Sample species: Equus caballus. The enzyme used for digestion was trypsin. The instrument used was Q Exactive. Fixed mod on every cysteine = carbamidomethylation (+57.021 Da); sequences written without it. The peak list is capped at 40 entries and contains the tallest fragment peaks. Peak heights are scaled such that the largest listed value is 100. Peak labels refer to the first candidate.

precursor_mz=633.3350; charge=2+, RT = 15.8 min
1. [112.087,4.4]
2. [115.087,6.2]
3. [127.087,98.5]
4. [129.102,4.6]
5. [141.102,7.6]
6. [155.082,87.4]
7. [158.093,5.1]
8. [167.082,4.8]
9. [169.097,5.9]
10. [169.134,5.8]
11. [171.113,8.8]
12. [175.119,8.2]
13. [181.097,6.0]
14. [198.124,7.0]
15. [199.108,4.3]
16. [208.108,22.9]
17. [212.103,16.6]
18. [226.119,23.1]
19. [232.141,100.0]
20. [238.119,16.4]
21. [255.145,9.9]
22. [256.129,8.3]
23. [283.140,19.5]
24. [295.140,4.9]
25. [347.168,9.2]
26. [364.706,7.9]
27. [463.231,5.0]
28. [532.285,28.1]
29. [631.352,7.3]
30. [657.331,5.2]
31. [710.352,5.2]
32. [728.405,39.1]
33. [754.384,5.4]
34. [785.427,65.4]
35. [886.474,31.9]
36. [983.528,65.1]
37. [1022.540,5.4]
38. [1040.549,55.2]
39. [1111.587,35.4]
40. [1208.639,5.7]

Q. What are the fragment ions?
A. y1 +R 175.119, y2 +G 232.141, y3 +D 347.168, y5 +GK 532.285, y6 +V 631.352, y7 +P 728.405, y7++ 364.706, y8 +G 785.427, y9 +T 886.474, y10 +P 983.528, y11 +G 1040.549, y12 +A 1111.587, y13 +P 1208.639, b2 +GP 155.082, b3 +A 226.119, b4 +G 283.140, y1-NH3 158.093, y11-H2O 1022.540, b3-H2O 208.108, b6-H2O 463.231, a2 127.087, a3 198.124, a4 255.145, int. PA-CO 141.102, int. PA 169.097, int. PT-CO 171.113, int. PT-H2O 181.097, int. PT 199.108, int. GPT-H2O 238.119, int. GPT 256.129, imm(R-NH3) 112.087

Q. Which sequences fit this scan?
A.
1) GPAGPTGPVGKDGR (99%)

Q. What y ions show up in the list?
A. y1, y2, y3, y5, y6, y7, y8, y9, y10, y11, y12 and y13.

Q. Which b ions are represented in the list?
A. b2, b3 and b4.

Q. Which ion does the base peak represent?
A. m/z 232.141 represents y2, namely the last 2 residues (GR), charge 1+.